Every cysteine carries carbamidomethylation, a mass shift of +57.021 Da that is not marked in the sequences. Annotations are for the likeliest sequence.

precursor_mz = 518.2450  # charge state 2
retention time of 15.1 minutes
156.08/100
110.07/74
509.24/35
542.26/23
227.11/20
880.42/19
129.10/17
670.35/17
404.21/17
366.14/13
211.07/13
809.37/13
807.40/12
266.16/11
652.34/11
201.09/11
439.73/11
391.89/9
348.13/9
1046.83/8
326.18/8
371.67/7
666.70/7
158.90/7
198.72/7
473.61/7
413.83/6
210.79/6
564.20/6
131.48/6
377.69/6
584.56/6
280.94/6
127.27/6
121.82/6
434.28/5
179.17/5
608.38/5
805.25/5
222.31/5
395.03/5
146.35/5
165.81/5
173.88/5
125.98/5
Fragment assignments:
156.08  y(1)+ +H
227.11  y(2)+ +A
326.18  y(3)+ +V
542.26  y(5)+ +SE
670.35  y(6)+ +K
807.40  y(7)+ +H
404.21  y(7)++
439.73  y(8)++ +A
366.14  b(3)+ +(ac)-DAH
809.37  b(7)+
880.42  b(8)+ +A
652.34  y(6)-H2O+
211.07  b(2)-H2O+
348.13  b(3)-H2O+
201.09  a(2)+
509.24  p-H2O++
266.16  internal HK
110.07  Imm-H
First choice: (ac)-DAHKSEVAH (confident)
Mods: acetylation on the N-terminus | Elemental formula: C43H66N14O16 | Precursor mass error: -2.6 ppm | Matched intensity: 71% | Backbone bonds with an ion: 7 of 8 | From protein: Albumin (ALB, P02768) | Protein positions: 25-33 | Measured neutral mass: 1034.475 Da

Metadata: The sample analysed here came from Homo sapiens. Acquired with HCD fragmentation.